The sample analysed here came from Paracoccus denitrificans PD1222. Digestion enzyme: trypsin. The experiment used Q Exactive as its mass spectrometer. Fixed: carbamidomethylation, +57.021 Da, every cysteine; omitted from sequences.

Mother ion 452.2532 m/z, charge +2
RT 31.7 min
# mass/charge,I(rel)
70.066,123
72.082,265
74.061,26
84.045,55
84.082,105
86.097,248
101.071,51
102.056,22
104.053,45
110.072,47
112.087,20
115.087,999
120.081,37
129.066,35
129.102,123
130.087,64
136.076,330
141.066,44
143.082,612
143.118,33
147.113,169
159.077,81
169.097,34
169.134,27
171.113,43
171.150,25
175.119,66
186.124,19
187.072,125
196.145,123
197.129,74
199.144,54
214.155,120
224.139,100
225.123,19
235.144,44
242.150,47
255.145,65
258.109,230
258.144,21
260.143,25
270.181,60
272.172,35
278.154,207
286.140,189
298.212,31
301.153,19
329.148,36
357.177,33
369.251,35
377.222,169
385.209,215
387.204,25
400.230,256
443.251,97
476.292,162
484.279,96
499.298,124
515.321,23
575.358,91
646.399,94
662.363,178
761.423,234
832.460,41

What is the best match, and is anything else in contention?
AADAVVVMK
Estimated confidence: high

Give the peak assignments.
72.082: immonium V; 84.082: immonium K-NH3; 104.053: immonium M; 115.087: a2; 129.102: y1-H2O; 130.087: y1-NH3; 143.082: b2; 143.118: AV-CO internal; 147.113: y1; 159.077: AD-CO internal; 171.113: AV internal; 171.150: VV-CO internal; 187.072: AD internal; 199.144: VV internal; 258.109: b3; 260.143: y2-H2O; 270.181: AVV internal; 278.154: y2; 286.140: DAV internal; 298.212: VVV internal; 301.153: a4; 329.148: b4; 357.177: ADAV internal; 369.251: AVVV internal; 377.222: y3; 385.209: DAVV internal; 443.251: parent-H2O++; 476.292: y4; 575.358: y5; 646.399: y6; 761.423: y7; 832.460: y8

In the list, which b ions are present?
b2, b3 and b4.

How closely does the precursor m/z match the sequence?
Compared with the calculated m/z (452.2520), the error amounts to +2.6 ppm.